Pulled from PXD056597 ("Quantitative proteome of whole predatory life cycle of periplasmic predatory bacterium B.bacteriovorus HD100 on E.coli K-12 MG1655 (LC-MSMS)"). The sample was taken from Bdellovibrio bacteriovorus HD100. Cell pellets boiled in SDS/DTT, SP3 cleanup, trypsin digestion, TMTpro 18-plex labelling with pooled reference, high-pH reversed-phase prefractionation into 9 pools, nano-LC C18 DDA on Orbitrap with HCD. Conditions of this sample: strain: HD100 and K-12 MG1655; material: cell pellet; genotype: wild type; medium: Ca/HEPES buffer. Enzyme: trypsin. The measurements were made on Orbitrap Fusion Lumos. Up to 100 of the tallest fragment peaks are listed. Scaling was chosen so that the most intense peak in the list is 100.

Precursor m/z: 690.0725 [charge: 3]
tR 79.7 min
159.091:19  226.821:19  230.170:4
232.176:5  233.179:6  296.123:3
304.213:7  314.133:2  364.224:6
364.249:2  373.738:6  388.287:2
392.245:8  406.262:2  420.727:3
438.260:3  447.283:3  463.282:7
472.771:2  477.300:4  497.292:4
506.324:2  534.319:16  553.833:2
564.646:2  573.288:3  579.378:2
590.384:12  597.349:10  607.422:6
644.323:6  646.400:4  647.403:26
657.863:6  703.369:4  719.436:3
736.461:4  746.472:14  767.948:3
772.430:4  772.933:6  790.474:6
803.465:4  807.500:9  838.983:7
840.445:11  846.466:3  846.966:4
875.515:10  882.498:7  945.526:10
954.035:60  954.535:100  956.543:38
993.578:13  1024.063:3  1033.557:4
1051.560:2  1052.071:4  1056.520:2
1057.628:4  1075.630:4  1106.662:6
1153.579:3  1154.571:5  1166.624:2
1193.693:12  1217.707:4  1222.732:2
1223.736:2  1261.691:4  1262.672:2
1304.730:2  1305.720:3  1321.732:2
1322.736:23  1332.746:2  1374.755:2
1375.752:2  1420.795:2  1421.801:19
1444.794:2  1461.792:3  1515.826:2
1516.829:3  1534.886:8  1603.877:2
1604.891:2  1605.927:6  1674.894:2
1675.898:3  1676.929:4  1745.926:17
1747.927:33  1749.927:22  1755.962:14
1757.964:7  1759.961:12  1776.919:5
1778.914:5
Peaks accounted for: 607.422 -> y2, 304.213 -> y2^2, 736.461 -> y3, 807.500 -> y4, 993.578 -> y5, 497.292 -> y5^2, 1106.662 -> y6, 553.833 -> y6^2, 1193.693 -> y7, 597.349 -> y7^2, 1322.736 -> y8, 1421.801 -> y9, 1534.886 -> y10, 767.948 -> y10^2, 1605.927 -> y11, 803.465 -> y11^2, 838.983 -> y12^2, 392.245 -> b1, 463.282 -> b2, 534.319 -> b3, 647.403 -> b4, 746.472 -> b5, 875.515 -> b6, 1075.630 -> b8, 1332.746 -> b10, 1461.792 -> b11, 719.436 -> y3-NH3, 790.474 -> y4-NH3, 1304.730 -> y8-H2O, 1305.720 -> y8-NH3, 1057.628 -> b8-H2O, 364.249 -> a1, 506.324 -> a3, 159.091 -> immonium W
Suggested sequence: [TMTpro]-SAALVESLWAEK[TMTpro]R 99%
Modified residues: a TMTpro tag on the N-terminus and a TMTpro tag on K12 | Molecular formula: C81[13C]14H156N20[15N]4O26 | Theoretical neutral mass: 2067.1974 Da | Backbone bonds with an ion: 11 of 12 | Protein's organism: Bdellovibrio bacteriovorus | Measured neutral mass: 2067.196 Da | Order taken from the database: K12-R13
Probable second peptide in the scan: [TMTpro]-TALHLATYRPDFPSVAGWPSEPVANFHR/5 at m/z 688.96, with 477.300 -> b2, 573.288 -> y4, 590.384 -> b3, 644.323 -> y5, 840.445 -> y7, 1056.520 -> y9, 1153.579 -> y10